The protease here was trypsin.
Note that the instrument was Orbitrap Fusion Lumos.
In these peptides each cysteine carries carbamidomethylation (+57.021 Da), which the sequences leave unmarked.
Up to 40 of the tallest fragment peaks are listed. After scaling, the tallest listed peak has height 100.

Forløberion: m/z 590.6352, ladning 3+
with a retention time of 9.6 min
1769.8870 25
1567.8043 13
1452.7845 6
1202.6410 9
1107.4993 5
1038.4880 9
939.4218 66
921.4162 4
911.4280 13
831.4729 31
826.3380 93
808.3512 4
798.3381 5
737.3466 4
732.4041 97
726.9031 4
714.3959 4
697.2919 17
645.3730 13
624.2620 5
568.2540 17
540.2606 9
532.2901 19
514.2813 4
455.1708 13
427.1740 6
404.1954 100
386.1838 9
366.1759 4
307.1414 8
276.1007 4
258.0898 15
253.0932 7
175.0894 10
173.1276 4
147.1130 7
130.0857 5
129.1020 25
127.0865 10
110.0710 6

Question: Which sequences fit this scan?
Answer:
1. AMDHIEELVSLKPCK 99%

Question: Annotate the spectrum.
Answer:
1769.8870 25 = parent
1567.8043 13 = y13
1452.7845 6 = y12
1202.6410 9 = y10
1107.4993 5 = none
1038.4880 9 = b9
939.4218 66 = b8
921.4162 4 = b8-H2O
911.4280 13 = a8
831.4729 31 = y7
826.3380 93 = b7
808.3512 4 = none
798.3381 5 = a7
737.3466 4 = none
732.4041 97 = y6
726.9031 4 = y12++
714.3959 4 = y6-H2O
697.2919 17 = b6
645.3730 13 = y5
624.2620 5 = none
568.2540 17 = b5
540.2606 9 = a5
532.2901 19 = y4
514.2813 4 = y4-H2O
455.1708 13 = b4
427.1740 6 = a4
404.1954 100 = y3
386.1838 9 = y3-H2O
366.1759 4 = int. DHI
307.1414 8 = y2
276.1007 4 = none
258.0898 15 = int. PC
253.0932 7 = int. DH
175.0894 10 = a2
173.1276 4 = none
147.1130 7 = y1
130.0857 5 = y1-NH3
129.1020 25 = y1-H2O
127.0865 10 = none
110.0710 6 = imm H

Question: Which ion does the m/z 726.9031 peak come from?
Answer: That's y12++ at m/z 726.9031, in other words the last 12 residues (HIEELVSLKPCK), charge 2+.

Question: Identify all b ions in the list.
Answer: b4, b5, b6, b7, b8 and b9.